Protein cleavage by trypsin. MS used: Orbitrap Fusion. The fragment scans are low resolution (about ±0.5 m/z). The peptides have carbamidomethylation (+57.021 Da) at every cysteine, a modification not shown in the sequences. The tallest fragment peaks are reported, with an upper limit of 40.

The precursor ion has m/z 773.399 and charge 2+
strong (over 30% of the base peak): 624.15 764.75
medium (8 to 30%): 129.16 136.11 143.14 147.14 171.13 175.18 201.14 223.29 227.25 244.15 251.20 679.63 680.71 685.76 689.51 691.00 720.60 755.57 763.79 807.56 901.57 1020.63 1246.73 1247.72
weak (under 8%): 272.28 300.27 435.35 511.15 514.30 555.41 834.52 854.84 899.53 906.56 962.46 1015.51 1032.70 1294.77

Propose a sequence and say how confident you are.
GLEPENVDKEFLR
Confidence: high

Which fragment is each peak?
175.18 (y1 +R); 435.35 (y3 +FL); 807.56 (y6 +DKE); 906.56 (y7 +V); 1020.63 (y8 +N); 511.15 (y8 2+); 1246.73 (y10 +PE); 624.15 (y10 2+); 171.13 (b2 +GL); 300.27 (b3 +E); 679.63 (y11-H2O 2+); 143.14 (a2); 272.28 (a3); 764.75 (parent-H2O 2+); 1247.72 (y10 isotope)

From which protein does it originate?
Phosphoribosylaminoimidazole-succinocarboxamide synthase, chloroplastic (PUR7, P38025), residues 330 to 342; it is shared, with other genes numbering 1.

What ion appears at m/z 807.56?
The peak at m/z 807.56 is y6: the last 6 residues (DKEFLR), charge 1+.

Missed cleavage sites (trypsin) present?
Missed cleavage count: 1; located after K9.

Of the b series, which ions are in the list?
b2 and b3.